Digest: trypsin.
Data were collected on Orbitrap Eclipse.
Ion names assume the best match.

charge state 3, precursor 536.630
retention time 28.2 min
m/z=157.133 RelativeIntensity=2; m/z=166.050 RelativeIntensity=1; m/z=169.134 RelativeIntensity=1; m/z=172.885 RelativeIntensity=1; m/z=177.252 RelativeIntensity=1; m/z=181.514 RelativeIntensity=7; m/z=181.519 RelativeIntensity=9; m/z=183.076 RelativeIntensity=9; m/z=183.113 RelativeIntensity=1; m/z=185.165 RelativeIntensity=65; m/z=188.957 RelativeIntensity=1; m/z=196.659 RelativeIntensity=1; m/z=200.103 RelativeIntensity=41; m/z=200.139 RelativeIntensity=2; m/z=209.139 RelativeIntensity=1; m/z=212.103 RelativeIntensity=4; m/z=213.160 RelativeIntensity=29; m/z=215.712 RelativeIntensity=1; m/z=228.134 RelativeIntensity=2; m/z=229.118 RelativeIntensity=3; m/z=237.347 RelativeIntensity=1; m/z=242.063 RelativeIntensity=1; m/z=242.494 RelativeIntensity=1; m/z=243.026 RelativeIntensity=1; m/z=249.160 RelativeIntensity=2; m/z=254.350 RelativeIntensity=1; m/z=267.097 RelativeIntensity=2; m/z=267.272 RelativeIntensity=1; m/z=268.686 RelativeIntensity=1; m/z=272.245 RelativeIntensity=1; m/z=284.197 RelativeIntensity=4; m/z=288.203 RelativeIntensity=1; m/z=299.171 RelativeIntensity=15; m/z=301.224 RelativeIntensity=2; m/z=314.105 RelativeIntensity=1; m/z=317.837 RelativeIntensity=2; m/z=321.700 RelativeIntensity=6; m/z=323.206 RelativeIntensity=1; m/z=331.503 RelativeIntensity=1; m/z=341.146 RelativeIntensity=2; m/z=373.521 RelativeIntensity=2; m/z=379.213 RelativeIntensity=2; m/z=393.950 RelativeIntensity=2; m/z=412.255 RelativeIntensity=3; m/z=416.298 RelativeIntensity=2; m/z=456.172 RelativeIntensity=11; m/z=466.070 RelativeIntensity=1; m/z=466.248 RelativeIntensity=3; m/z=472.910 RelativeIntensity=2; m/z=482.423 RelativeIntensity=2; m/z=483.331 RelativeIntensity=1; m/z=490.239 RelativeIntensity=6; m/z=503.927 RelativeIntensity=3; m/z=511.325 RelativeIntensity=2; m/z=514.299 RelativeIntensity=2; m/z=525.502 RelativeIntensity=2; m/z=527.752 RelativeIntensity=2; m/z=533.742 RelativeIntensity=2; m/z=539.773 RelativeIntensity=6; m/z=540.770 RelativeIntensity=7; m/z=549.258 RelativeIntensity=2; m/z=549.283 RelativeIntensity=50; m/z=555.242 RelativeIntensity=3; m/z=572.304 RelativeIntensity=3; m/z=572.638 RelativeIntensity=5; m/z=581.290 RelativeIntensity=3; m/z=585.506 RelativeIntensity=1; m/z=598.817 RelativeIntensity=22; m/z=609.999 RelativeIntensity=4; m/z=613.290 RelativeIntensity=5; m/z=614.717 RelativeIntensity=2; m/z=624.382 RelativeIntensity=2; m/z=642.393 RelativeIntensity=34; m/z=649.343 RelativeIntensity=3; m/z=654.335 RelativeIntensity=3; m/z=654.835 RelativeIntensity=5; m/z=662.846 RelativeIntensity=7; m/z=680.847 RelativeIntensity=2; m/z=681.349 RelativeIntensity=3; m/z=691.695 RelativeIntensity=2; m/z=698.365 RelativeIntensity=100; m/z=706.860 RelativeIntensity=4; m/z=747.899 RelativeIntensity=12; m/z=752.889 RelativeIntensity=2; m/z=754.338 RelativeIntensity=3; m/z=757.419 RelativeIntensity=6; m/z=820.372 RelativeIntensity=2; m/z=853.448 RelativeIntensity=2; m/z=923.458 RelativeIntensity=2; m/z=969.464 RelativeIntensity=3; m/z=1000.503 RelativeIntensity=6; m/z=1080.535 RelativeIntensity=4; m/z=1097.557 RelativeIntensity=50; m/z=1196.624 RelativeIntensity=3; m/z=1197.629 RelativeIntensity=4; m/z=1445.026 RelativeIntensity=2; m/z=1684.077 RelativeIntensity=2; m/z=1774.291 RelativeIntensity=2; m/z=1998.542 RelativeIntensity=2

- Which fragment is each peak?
  y3 (416.298) | y5 (642.393) | y5 2+ (321.700) | y6 (757.419) | y6 2+ (379.213) | y8 (1000.503) | y9 (1097.557) | y9 2+ (549.283) | y10 (1196.624) | y10 2+ (598.817) | y11 2+ (662.846) | y12 2+ (698.365) | y13 2+ (747.899) | b2 (213.160) | b3 (284.197) | b4 (412.255) | b5 (511.325) | y3-NH3 2+ (200.139) | y5-H2O (624.382) | y9-NH3 (1080.535) | y9-NH3 2+ (540.770) | y11-NH3 2+ (654.335) | a2 (185.165) | a5 (483.331) | internal-AQ (200.103) | internal-PN (212.103) | internal-QV (228.134) | internal-VAQ (299.171) | internal-PNE (341.146) | internal-PNED (456.172) | y10 iso1 (1197.629)

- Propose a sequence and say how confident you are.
  1. LVAQVPNEDPERLK (confidence 99%)

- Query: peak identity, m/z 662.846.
  Peak at m/z 662.846, assigned y11 2+: the last 11 residues (QVPNEDPERLK), charge 2+.

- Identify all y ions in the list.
  y3, y5, y6, y8, y9, y10, y11, y12 and y13.

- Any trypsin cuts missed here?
  1 in total, after R12.